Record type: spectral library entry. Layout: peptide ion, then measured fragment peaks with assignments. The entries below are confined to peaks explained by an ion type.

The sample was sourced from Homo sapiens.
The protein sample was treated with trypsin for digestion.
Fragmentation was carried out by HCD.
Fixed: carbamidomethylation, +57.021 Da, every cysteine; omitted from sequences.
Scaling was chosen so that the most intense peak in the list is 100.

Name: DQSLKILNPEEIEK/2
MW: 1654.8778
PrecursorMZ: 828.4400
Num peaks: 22
129.102 99 y1-H2O
130.086 12 y1-NH3
147.112 25 y1
201.122 25 internal-SL
212.101 26 internal-NP
216.097 27 a2
227.102 13 internal-PE
244.092 63 b2
258.143 32 y2-H2O
276.154 17 y2
313.112 51 b3-H2O
331.123 17 b3
389.238 28 y3
426.197 29 b4-H2O
685.390 66 b6
744.372 83 y6
819.937 18 precursor-NH3^2
858.423 28 y7
971.511 100 y8
1066.577 21 y9-H2O
1084.594 97 y9
1212.686 62 y10
Posterior probability: 90%

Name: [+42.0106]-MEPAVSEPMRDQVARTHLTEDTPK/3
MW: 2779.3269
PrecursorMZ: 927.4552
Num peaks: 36
102.056 17 Imm-E
104.054 6 Imm-M
129.103 21 y1-H2O
130.087 13 y1-NH3
146.064 14 a1
147.113 24 y1
169.098 12 internal-PA
174.059 19 b1
226.156 21 y2-H2O
244.166 85 y2
303.101 10 b2
345.214 42 y3
400.156 10 b3
460.243 13 y4
471.194 9 b4
690.336 5 y6
739.894 6 y13-NH3^2
748.399 25 y13^2
826.754 51 y22^3
827.088 100 y22^3 M+1
869.769 10 y23^3
921.453 37 precursor-H2O^3
989.486 8 b17^2
1096.548 8 b19^2
1097.528 7 y19-NH3^2
1106.061 11 y19^2
1161.063 15 b20^2
1191.087 5 y21^2
1210.078 6 b21-NH3^2
1218.577 53 b21^2
1231.113 8 y22-NH3^2
1239.639 16 y22^2
1260.105 15 b22-H2O^2
1269.106 20 b22^2
1269.598 36 b22^2 M+1
1285.559 9 b11
Posterior probability: 99%

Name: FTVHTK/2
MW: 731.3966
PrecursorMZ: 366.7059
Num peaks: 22
110.072 15 Imm-H
120.081 100 Imm-F
129.103 5 y1-H2O
130.087 2 y1-NH3
147.113 3 y1
209.140 2 internal-VH-CO
221.105 1 internal-HT-H2O
221.129 19 a2
230.151 3 y2-H2O
231.113 4 b2-H2O
237.135 19 internal-VH
239.114 14 internal-HT
248.161 12 y2
249.124 4 b2
320.172 5 internal-TVH-H2O
338.183 14 internal-TVH
385.220 14 y3
439.233 3 internal-TVHT
466.279 7 y4-H2O
484.289 14 y4
567.327 6 y5-H2O
585.337 18 y5
Posterior probability: 99%

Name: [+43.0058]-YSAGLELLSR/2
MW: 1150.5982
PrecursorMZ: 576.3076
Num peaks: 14
207.076 40 b1
262.151 20 y2
276.097 45 b2-H2O
294.108 15 b2
347.134 19 b3-H2O
365.145 7 b3
375.235 13 y3
422.166 20 b4
488.318 27 y4
617.360 51 y5
730.444 24 y6
787.465 100 y7
858.504 55 y8
945.534 78 y9
Posterior probability: 99%